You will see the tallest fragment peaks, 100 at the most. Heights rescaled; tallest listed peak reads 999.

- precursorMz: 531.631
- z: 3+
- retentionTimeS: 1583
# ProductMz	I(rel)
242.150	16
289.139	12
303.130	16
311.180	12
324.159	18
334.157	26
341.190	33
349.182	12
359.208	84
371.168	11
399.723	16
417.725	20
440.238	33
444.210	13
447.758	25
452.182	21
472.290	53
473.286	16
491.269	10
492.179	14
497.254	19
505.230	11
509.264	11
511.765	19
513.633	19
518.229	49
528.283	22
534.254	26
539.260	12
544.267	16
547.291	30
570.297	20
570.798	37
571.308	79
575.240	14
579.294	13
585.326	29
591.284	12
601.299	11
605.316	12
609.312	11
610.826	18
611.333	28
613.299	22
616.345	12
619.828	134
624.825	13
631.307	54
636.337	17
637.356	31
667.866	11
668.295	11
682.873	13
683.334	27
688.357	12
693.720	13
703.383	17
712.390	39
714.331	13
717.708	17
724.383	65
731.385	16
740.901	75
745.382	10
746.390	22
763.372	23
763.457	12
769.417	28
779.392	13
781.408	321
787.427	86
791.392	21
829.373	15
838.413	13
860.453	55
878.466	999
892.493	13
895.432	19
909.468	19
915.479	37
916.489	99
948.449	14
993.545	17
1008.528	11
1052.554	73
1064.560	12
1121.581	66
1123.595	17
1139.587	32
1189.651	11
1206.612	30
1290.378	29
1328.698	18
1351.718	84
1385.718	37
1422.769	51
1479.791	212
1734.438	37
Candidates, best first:
* LGAIVSHQSEVIPSR | 99%
Mods: none
Calculated mass: 1591.8682 Da
Share of listed intensity explained: 27%
Taxon: Flavobacterium johnsoniae
Order not fixed by the main ion series: S9-E10, P13-R15
What each peak is:
242.150  b3
341.190  y3-H2O
359.208  y3
444.210  internal QSEV
472.290  y4
511.765  b10++
570.297  y10++
610.826  y11-H2O++
619.828  y11++
667.866  y12-NH3++
703.383  y13-NH3++
731.385  y14-H2O++
769.417  y7-H2O
787.427  y7
915.479  y8
1052.554  y9
1121.581  b11
1139.587  y10
1351.718  y12
1422.769  y13
1479.791  y14

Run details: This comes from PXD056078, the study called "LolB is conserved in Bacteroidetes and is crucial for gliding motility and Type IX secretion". The sample derives from Flavobacterium johnsoniae. The digesting enzyme was trypsin. The mass spectrometer was timsTOF Pro.